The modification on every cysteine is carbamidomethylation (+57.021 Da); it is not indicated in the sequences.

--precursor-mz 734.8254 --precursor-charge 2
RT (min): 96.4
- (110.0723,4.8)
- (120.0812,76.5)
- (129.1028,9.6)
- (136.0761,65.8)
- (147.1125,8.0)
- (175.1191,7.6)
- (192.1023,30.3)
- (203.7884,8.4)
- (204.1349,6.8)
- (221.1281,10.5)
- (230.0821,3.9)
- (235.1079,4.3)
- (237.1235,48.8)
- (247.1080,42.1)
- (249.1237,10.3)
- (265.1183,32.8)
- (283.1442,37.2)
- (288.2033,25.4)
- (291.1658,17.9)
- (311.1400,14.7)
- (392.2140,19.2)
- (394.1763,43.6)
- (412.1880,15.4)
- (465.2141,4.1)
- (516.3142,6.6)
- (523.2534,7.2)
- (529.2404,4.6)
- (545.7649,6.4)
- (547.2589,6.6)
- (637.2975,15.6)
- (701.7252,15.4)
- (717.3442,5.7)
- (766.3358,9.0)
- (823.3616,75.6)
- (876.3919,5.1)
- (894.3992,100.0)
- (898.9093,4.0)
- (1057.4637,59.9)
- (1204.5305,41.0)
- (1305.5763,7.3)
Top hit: YTFYAGENMTSGK
Chance of being right: 99%
Modified residues: none
Precursor mass error: +1.5 ppm
Bonds covered: 12 of 12
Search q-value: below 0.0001
Protein match: Titin (TTN, Q8WZ42)
Position in protein: 2602-2614
Species: Homo sapiens
Measured neutral mass: 1467.636 Da
Order taken from the database: none
Fragment annotation: 120.0812 (immonium F); 129.1028 (y1-H2O); 136.0761 (immonium Y); 147.1125 (y1); 204.1349 (y2); 221.1281 (TF-CO internal); 235.1079 (YA internal); 237.1235 (a2); 247.1080 (b2-H2O); 249.1237 (TF internal); 265.1183 (b2); 283.1442 (FY-CO internal); 291.1658 (y3); 311.1400 (FY internal); 392.2140 (y4); 394.1763 (b3-H2O); 412.1880 (b3); 523.2534 (y5); 529.2404 (y10(2+)); 637.2975 (y6); 766.3358 (y7); 823.3616 (y8); 876.3919 (y9-H2O); 894.3992 (y9); 1057.4637 (y10); 1204.5305 (y11); 1305.5763 (y12)

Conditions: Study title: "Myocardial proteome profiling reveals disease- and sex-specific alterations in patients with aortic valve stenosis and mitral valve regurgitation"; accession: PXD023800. Origin (species): Homo sapiens. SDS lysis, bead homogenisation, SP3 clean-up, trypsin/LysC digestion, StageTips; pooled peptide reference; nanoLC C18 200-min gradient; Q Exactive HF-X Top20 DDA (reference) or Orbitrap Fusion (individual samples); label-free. Conditions of this sample: run type: pooled QC; method: Q Exactive HF-X, label-free data-dependent acquisition, unfractionated. The enzyme used for digestion was trypsin. Precursors were fragmented using HCD.